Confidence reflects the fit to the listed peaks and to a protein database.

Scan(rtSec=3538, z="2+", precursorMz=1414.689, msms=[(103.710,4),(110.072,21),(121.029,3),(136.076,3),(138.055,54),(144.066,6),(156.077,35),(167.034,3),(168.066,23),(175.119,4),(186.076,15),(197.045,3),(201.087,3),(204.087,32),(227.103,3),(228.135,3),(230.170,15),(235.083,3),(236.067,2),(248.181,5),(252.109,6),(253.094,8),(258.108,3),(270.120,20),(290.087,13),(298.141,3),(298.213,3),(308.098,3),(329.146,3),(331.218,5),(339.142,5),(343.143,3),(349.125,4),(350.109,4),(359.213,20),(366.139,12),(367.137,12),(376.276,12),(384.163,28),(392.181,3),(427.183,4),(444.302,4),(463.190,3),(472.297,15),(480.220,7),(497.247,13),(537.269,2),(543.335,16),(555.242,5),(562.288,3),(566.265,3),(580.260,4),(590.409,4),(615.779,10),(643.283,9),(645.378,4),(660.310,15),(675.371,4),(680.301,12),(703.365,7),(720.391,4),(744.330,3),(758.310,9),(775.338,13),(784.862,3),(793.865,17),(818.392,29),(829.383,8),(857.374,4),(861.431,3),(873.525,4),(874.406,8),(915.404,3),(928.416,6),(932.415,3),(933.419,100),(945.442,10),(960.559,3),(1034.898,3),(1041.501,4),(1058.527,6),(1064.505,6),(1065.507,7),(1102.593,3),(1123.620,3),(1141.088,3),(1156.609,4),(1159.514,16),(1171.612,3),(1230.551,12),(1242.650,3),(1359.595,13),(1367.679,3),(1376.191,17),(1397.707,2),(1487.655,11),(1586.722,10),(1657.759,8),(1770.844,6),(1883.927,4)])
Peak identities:
ion	m/z
imm H	110.072
imm Y	136.076
y1	156.077
int(EA)	201.087
int(PE)	227.103
int(QV)	228.135
tag ion	230.170
y2-H2O	252.109
y2-NH3	253.094
int(EQ)	258.108
y2	270.120
int(PEA)	298.141
int(ALL)	298.213
int(AEQ)	329.146
a1	331.218
b1	359.213
y3-NH3	367.137
y3	384.163
int(DYL)	392.181
int(PEAE)	427.183
a2	444.302
b2	472.297
y4-NH3	480.220
y4	497.247
b3	543.335
int(PEAEQ)	555.242
y5-NH3	643.283
y5	660.310
a4	675.371
b4	703.365
y6-NH3	758.310
y6	775.338
b5	818.392
y7-NH3	857.374
y7	874.406
b6-H2O	915.404
y8-NH3	928.416
b6	933.419
y8	945.442
y9-NH3	1041.501
y9	1058.527
b8	1159.514
y10	1171.612
b9	1230.551
y11	1242.650
b10	1359.595
b11	1487.655
b12	1586.722
b13	1657.759
b14	1770.844
b15	1883.927
Best hit: (tmt)-ELAC(cam)DDPEAEQVALLAVDYLNNH
Reliability: 0.99
Molecular formula: C119[13C]4H191N30[15N]O43S
Share of listed intensity explained: 62%
Cleavages seen: 21 of 22
Source protein: Alpha-2-HS-glycoprotein (Ahsg, P29699)
Position in protein: 29-51
Organism: Mus musculus
Neutral mass: 2827.363 Da

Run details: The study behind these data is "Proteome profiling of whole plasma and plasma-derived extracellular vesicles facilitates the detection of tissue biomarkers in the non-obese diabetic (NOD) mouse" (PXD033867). The sample originates from Mus musculus. The sample: strain: NOD; fraction: HiRIEF fraction 01. Cleaved with trypsin. MS instrument: Q Exactive HF | fragmentation: HCD.